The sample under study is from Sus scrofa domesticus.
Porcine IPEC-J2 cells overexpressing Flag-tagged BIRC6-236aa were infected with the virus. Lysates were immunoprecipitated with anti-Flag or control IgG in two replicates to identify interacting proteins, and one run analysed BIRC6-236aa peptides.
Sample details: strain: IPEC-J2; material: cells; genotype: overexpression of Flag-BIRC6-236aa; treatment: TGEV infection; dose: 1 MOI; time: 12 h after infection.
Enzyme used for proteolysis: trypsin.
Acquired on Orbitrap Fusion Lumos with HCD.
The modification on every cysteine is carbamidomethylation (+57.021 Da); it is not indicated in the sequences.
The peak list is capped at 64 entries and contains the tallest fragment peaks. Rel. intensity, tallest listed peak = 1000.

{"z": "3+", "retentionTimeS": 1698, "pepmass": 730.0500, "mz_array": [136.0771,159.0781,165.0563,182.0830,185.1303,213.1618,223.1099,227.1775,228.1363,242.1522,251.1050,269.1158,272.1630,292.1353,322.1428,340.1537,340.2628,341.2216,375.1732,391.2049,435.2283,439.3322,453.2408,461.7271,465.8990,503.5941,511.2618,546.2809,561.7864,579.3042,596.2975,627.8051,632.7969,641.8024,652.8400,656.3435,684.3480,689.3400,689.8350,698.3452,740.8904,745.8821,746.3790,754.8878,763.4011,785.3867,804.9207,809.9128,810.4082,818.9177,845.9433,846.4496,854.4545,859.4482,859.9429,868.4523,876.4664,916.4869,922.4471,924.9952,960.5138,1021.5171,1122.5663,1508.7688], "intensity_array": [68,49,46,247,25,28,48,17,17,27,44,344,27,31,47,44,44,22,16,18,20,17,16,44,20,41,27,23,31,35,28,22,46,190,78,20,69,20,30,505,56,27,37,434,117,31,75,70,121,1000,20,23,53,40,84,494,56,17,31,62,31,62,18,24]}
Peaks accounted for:
| m/z | ion |
|---|---|
| 182.0830 | y1 |
| 269.1158 | y2 |
| 340.1537 | y3 |
| 453.2408 | y4 |
| 656.3435 | b5 |
| 785.3867 | b6 |
| 922.4471 | b7 |
| 461.7271 | b7(2+) |
| 1021.5171 | b8 |
| 511.2618 | b8(2+) |
| 1122.5663 | b9 |
| 561.7864 | b9(2+) |
| 641.8024 | b10(2+) |
| 698.3452 | b11(2+) |
| 1508.7688 | b12 |
| 754.8878 | b12(2+) |
| 818.9177 | b13(2+) |
| 868.4523 | b14(2+) |
| 924.9952 | b15(2+) |
| 960.5138 | b16(2+) |
| 251.1050 | y2-18 |
| 322.1428 | y3-18 |
| 435.2283 | y4-18 |
| 632.7969 | b10-18(2+) |
| 689.3400 | b11-18(2+) |
| 689.8350 | b11-17(2+) |
| 745.8821 | b12-18(2+) |
| 746.3790 | b12-17(2+) |
| 809.9128 | b13-18(2+) |
| 810.4082 | b13-17(2+) |
| 859.4482 | b14-18(2+) |
| 859.9429 | b14-17(2+) |
| 916.4869 | b15-17(2+) |
| 159.0781 | int. AS |
| 185.1303 | int. LA |
| 213.1618 | int. VL |
| 227.1775 | int. LL |
| 228.1363 | int. QV |
| 242.1522 | int. LQ |
| 272.1630 | int. LAS |
| 341.2216 | int. LQV |
| 375.1732 | int. TCL |
| 136.0771 | immonium Y |
Call: QRLEEEHVTCLLQVLASY
Match confidence: almost certain
PTMs: only the fixed ones
Molecular formula: C95H154N26O31S
Calculated mass: 2187.0994 Da
Precursor mass error: +13.1 ppm
Intensity explained: 83%
Bonds covered: 13 of 17
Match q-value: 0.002
Termini: one end was not made by the enzyme
Order not fixed by the main ion series: Q1-E5